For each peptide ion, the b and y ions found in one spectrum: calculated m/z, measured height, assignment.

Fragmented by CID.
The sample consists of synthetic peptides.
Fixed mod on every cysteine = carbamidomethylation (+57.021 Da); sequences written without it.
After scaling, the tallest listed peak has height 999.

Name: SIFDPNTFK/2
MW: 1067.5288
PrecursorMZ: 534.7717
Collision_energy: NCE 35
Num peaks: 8
201.123 200 b2
303.666 30 y5²⁺
348.192 50 b3
434.714 120 y7²⁺
463.219 60 b4
606.325 120 y5
721.352 150 y6
868.420 999 y7

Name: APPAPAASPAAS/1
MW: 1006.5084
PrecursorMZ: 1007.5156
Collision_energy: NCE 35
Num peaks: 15
337.187 30 b4
345.177 20 y4
432.209 40 y5
434.240 80 b5
505.277 220 b6
574.283 50 y7
576.314 310 b7
663.346 869 b8
671.336 999 y8
742.373 70 y9
760.399 10 b9
831.436 170 b10
839.426 460 y10
902.473 979 b11
936.479 280 y11

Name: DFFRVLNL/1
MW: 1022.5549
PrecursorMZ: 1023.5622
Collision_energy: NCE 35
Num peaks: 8
410.171 10 b3
566.272 70 b4
614.398 20 y5
665.341 30 b5
761.467 90 y6
778.425 60 b6
892.468 120 b7
908.535 999 y7

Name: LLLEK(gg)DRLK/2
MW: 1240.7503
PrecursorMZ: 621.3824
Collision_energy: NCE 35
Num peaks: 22
227.175 150 b2
260.197 30 y2
340.259 40 b3
356.224 30 b5²⁺
387.235 70 y5²⁺
413.737 10 b6²⁺
416.298 460 y3
451.756 100 y6²⁺
469.302 60 b4
491.788 30 b7²⁺
508.298 999 y7²⁺
531.325 160 y4
548.330 40 b8²⁺
564.840 460 y8²⁺
711.440 60 b5
773.463 320 y5
826.467 290 b6
902.505 300 y6
982.568 110 b7
1015.589 320 y7
1095.652 160 b8
1128.674 10 y8

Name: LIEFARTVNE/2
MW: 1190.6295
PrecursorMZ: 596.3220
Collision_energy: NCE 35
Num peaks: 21
227.175 250 b2
262.103 350 y2
356.218 120 b3
361.172 30 y3
416.240 10 b7²⁺
462.219 70 y4
465.774 90 b8²⁺
483.238 140 y8²⁺
503.286 100 b4
522.795 360 b9²⁺
539.780 60 y9²⁺
574.324 230 b5
618.321 220 y5
689.358 300 y6
730.425 140 b6
831.472 110 b7
836.426 440 y7
930.541 999 b8
965.469 969 y8
1044.584 170 b9
1078.553 20 y9

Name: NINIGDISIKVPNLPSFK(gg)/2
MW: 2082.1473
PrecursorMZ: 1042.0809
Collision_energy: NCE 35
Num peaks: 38
342.177 50 b3
408.224 110 y2
455.261 60 b4
495.256 50 y3
512.283 10 b5
534.806 20 b10²⁺
592.309 689 y4
627.310 60 b6
705.393 110 y5
740.394 110 b7
786.443 10 y13²⁺
814.954 40 y14²⁺
819.436 20 y6
827.426 60 b8
838.473 10 b16²⁺
871.496 50 y15²⁺
912.007 30 b17²⁺
916.489 999 y7
928.517 210 y16²⁺
940.510 140 b9
985.060 220 y17²⁺
1015.557 260 y8
1068.605 50 b10
1143.652 450 y9
1167.673 739 b11
1256.736 140 y10
1264.726 50 b12
1343.768 420 y11
1378.769 70 b13
1456.852 140 y12
1491.853 370 b14
1571.879 40 y13
1588.906 10 b15
1628.901 240 y14
1675.938 40 b16
1741.985 30 y15
1823.006 60 b17
1856.028 20 y16

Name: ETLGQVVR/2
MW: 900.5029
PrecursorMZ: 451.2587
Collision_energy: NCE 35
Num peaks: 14
175.119 529 y1
231.098 50 b2
274.187 599 y2
336.214 370 y6²⁺
344.182 40 b3
373.256 999 y3
386.737 20 y7²⁺
401.203 60 b4
501.314 170 y4
529.262 20 b5
558.336 490 y5
628.330 20 b6
671.420 190 y6
727.398 50 b7

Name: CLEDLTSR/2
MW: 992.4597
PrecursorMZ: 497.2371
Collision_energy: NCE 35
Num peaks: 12
175.119 10 y1
262.151 90 y2
274.122 260 b2
363.199 250 y3
403.165 170 b3
476.283 160 y4
518.192 70 b4
591.310 350 y5
631.276 70 b5
720.352 999 y6
732.323 30 b6
833.436 30 y7

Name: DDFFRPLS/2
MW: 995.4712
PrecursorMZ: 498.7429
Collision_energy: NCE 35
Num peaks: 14
231.061 200 b2
316.187 310 y3
378.130 420 b3
383.716 410 y6²⁺
389.680 40 b6²⁺
441.229 30 y7²⁺
446.222 290 b7²⁺
472.288 569 y4
525.198 190 b4
619.356 999 y5
681.299 410 b5
766.425 549 y6
778.352 10 b6
891.436 200 b7

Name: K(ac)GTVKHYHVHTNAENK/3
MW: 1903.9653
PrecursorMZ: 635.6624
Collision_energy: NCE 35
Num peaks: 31
228.134 40 b2
261.156 170 y2
329.182 40 b3
338.667 10 y6²⁺
390.198 10 y3
407.196 70 y7²⁺
428.737 50 b7²⁺
461.235 40 y4
497.267 100 b8²⁺
525.260 170 y9²⁺
546.801 290 b9²⁺
556.345 80 b5
575.278 140 y5
606.791 90 y10²⁺
615.331 180 b10²⁺
665.854 70 b11²⁺
675.321 200 y11²⁺
676.326 120 y6
693.404 10 b6
739.368 120 y12²⁺
758.394 80 b13²⁺
788.903 90 y13²⁺
813.385 400 y7
822.916 999 b14²⁺
839.426 180 y14²⁺
856.468 430 b7
879.937 380 b15²⁺
912.453 100 y8
993.526 60 b8
1049.512 20 y9
1092.595 70 b9